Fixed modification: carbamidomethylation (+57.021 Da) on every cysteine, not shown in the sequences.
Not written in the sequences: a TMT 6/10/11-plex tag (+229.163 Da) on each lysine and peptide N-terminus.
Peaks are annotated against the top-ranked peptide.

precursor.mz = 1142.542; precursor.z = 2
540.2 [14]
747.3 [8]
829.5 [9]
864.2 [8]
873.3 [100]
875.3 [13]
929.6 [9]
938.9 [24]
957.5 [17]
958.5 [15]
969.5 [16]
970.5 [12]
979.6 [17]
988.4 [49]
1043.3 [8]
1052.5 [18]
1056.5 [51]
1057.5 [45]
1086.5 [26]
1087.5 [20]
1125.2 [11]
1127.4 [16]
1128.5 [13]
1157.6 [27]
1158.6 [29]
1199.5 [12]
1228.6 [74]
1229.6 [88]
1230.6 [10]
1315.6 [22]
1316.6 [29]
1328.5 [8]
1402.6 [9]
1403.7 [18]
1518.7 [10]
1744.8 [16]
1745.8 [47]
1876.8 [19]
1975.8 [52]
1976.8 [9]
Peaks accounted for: 1228.6 = b9, 1056.5 = y9, 1157.6 = b8, 1086.5 = b7, 1315.6 = b10, 1087.5 = b7 M+1, 957.5 = b6, 969.5 = y8, 1744.8 = b14, 1127.4 = y10, 540.2 = y4, 1128.5 = y10 M+1, 970.5 = y8 M+1, 829.5 = b5, 1402.6 = b11
Assignment: WVNEAQEAASSDNIMVQY
Est. probability: 0.90
Molecular formula: C96[13C]4H151N24[15N]O34S
Cleavages seen: 8 of 17
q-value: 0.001
Source protein: Coatomer subunit gamma-1 (COPG1, Q9Y678)
Species: Homo sapiens
Termini: one end was not made by the enzyme
Order not shown by the fragments: W1-A5, D12-I14, M15-Y18

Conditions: Biological source: Homo sapiens. Proteins were subjected to digestion with trypsin. The instrument in this experiment was Orbitrap Fusion Lumos; ions were fragmented by CID. Fragment masses are of low resolution, good to about 0.5 m/z.